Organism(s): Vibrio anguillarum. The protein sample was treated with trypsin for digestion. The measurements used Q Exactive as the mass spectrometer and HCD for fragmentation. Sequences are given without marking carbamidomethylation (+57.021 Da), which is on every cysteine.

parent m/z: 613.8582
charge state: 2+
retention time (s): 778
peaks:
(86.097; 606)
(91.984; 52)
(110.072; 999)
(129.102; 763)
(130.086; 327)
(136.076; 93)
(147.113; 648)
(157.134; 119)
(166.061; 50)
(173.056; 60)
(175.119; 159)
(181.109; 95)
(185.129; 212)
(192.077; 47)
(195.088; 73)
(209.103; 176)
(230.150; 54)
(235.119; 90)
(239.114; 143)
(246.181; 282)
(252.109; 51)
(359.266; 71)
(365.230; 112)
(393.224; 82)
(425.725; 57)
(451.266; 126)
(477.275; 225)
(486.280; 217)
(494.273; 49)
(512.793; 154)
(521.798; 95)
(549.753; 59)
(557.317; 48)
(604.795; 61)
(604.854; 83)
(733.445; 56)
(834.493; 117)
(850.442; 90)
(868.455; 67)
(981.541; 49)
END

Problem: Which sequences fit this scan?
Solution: LAAHTSSTVLVK, confident

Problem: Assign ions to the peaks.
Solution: y(1) 147.113, y(2) 246.181, y(3) 359.266, y(7) 733.445, y(8) 834.493, y(9) 2+ 486.280, y(10) 2+ 521.798, y(11) 2+ 557.317, b(2) 185.129, b(4) 393.224, b(5) 494.273, b(9) 868.455, b(10) 981.541, y(1)-H2O 129.102, y(1)-NH3 130.086, y(9)-H2O 2+ 477.275, y(10)-H2O 2+ 512.793, b(9)-H2O 850.442, b(9)-H2O 2+ 425.725, a(2) 157.134, a(4) 365.230, parent-H2O 2+ 604.854, int(AH-CO) 181.109, int(AH) 209.103, int(HT) 239.114, imm. L/I 86.097, imm. H 110.072

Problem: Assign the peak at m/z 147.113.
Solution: The annotation at m/z 147.113 is y(1), which stands for the last residue (K), charge 1+.